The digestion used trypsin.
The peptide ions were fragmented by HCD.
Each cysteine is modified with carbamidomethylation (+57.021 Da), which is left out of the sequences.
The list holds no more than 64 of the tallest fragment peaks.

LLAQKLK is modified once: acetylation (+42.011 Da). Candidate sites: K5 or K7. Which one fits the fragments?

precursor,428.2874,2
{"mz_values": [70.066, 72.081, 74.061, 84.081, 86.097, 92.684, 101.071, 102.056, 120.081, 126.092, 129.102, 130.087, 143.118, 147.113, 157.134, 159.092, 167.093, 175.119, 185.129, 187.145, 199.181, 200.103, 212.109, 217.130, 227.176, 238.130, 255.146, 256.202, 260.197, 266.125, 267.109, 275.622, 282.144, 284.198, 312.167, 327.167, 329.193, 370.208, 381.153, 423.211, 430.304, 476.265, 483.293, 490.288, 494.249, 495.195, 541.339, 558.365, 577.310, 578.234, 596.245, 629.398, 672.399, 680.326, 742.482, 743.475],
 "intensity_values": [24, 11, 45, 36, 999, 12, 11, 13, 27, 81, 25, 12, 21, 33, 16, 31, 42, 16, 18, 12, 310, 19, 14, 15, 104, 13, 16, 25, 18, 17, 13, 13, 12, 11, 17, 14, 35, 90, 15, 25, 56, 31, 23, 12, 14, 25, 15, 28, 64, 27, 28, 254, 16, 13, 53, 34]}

The modified site is K5, giving LLAQK(ac)LK. Judged by y1 at 147.113 and y2 at 260.197, the fit is to K5 and not to K7.

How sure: 0.90
Fragment assignments:
ion	m/z
Imm-K-NH3	84.081
Imm-L/I	86.097
Imm-Q	101.071
Imm-K(ac)-NH3	126.092
y1-H2O	129.102
y1-NH3	130.087
Imm-K(ac)	143.118
y1	147.113
internal-LA-CO	157.134
internal-LA	185.129
a2	199.181
internal-AQ	200.103
b2	227.176
internal-K(ac)L-CO	256.202
y2	260.197
internal-K(ac)L	284.198
internal-AQK(ac)	370.208
y3	430.304
internal-LAQK(ac)	483.293
y4-NH3	541.339
y4	558.365
y5	629.398
y6	742.482